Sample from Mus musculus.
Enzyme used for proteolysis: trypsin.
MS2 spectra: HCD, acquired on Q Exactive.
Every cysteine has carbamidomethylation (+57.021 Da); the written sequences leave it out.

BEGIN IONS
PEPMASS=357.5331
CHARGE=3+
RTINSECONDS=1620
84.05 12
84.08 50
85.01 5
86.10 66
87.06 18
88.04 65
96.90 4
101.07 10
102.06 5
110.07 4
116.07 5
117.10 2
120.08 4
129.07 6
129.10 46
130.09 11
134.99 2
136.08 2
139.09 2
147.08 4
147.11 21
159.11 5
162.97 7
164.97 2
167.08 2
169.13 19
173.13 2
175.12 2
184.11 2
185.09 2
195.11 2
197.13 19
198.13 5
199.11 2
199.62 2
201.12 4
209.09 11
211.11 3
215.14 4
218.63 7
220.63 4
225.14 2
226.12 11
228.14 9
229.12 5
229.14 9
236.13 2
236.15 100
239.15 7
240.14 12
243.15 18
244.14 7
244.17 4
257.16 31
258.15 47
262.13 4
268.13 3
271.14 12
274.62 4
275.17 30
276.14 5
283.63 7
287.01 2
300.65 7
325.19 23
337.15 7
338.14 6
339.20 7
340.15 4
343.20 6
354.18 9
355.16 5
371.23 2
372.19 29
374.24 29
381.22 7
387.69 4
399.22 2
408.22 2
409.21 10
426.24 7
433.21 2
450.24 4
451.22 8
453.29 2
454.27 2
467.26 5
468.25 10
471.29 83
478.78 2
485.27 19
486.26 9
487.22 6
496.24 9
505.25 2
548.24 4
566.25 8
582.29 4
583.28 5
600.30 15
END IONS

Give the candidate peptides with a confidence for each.
NKELDPVQK, 0.99

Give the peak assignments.
* 236.15 = y4²⁺
* 471.29 = y4
* 86.10 = immonium L/I
* 88.04 = immonium D
* 84.08 = immonium K-NH3
* 258.15 = y2-NH3
* 129.10 = y1-H2O
* 257.16 = y2-H2O
* 275.17 = y2
* 372.19 = b3
* 374.24 = y3
* 325.19 = PVQ internal
* 147.11 = y1
* 485.27 = b4
* 169.13 = PV-CO internal
* 197.13 = PV internal
* 243.15 = b2
* 87.06 = a1
* 600.30 = b5
* 84.05 = immonium E-H2O
* 130.09 = y1-NH3
* 226.12 = b2-NH3
* 468.25 = b4-NH3
* 101.07 = immonium Q
* 228.14 = VQ internal
* 486.26 = KELD internal
* 354.18 = b3-H2O
* 300.65 = b5²⁺
* 229.12 = LD internal
* 102.06 = immonium E
* 467.26 = b4-H2O
* 355.16 = b3-NH3
* 583.28 = b5-NH3
* 582.29 = b5-H2O
* 201.12 = LD-CO internal
* 478.78 = y8²⁺
* 225.14 = b2-H2O
* 371.23 = KEL internal
* 453.29 = y4-H2O

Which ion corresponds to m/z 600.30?
Assignment for m/z 600.30: b5, i.e. the first 5 residues (NKELD), charge 1+.